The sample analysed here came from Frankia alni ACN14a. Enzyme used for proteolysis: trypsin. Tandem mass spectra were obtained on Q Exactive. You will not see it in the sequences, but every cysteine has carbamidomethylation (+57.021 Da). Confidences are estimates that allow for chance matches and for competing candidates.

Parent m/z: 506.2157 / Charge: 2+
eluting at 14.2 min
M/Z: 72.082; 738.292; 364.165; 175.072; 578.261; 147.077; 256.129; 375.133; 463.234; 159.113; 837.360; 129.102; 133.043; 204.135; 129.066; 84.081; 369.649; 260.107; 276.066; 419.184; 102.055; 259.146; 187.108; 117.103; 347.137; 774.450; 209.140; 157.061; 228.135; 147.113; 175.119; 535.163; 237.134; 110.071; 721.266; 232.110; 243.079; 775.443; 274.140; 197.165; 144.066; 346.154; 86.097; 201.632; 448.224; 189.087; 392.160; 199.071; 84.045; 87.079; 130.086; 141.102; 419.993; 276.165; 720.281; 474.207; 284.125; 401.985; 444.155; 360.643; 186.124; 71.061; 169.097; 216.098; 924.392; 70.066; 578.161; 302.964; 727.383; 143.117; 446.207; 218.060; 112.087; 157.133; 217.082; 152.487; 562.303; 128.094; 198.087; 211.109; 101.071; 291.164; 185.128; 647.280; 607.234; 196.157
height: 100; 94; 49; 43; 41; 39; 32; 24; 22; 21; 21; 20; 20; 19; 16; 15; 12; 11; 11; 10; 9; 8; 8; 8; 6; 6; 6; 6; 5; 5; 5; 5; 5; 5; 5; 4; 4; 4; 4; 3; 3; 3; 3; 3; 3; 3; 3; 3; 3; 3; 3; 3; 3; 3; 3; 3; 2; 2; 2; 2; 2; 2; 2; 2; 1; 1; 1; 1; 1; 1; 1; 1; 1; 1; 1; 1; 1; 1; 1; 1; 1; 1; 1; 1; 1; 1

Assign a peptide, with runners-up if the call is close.
SSVCDVCGK (99%)

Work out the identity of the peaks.
ion	m/z
imm(V)	72.082
imm(K-NH3)	84.081
y1-H2O	129.102
y1-NH3	130.086
imm(C(cam))	133.043
a2	147.077
y1	147.113
b2-H2O	157.061
b2	175.072
y2-H2O	186.124
y2-NH3	187.108
y2	204.135
int CG	218.060
int VC-CO	232.110
b3-H2O	256.129
int VC	260.107
b3	274.140
int CD	276.066
y3-H2O	346.154
y3-NH3	347.137
y6-H2O++	360.643
y3	364.165
y6++	369.649
int VCD	375.133
y7++	419.184
y4-NH3	446.207
y4	463.234
int CDVC	535.163
y5	578.261
y6-H2O	720.281
y6-NH3	721.266
y6	738.292
y7	837.360
y8	924.392

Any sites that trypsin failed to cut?
None were missed.